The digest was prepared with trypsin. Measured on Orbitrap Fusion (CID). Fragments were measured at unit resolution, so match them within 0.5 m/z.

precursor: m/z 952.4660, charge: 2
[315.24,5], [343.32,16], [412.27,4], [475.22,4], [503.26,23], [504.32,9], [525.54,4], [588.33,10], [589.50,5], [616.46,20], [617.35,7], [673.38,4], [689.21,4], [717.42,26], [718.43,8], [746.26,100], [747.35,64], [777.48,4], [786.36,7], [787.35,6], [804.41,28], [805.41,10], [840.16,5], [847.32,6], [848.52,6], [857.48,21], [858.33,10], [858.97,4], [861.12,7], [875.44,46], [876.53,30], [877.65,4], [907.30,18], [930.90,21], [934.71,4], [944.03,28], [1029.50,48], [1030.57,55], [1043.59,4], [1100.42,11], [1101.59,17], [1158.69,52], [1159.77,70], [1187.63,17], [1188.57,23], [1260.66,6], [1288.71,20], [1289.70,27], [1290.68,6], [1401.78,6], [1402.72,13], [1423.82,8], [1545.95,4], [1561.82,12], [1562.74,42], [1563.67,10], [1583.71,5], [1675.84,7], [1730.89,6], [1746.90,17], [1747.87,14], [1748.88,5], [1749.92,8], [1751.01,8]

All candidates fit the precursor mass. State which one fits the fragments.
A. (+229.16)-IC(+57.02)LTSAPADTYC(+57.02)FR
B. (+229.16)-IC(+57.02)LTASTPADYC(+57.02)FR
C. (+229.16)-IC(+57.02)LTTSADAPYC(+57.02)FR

Answer: A ((+229.16)-IC(+57.02)LTSAPADTYC(+57.02)FR). A count of matched b and y ions gives 16 for A, 10 for B and 8 for C.

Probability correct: 0.99
Marked peaks: y5 (746.26) | y8 (1029.50) | y9 (1100.42) | y10 (1187.63) | y11 (1288.71) | y12 (1401.78) | y13 (1561.82) | b1 (343.32) | b2 (503.26) | b3 (616.46) | b4 (717.42) | b5 (804.41) | b6 (875.44) | b8 (1043.59) | b9 (1158.69) | b5-H2O (786.36) | b6-H2O (857.48) | a1 (315.24) | a2 (475.22) | a3 (588.33) | b2 13C (504.32) | b3 13C (617.35) | b4 13C (718.43) | b5 13C (805.41) | b6-H2O 13C (858.33) | b6 13C (876.53)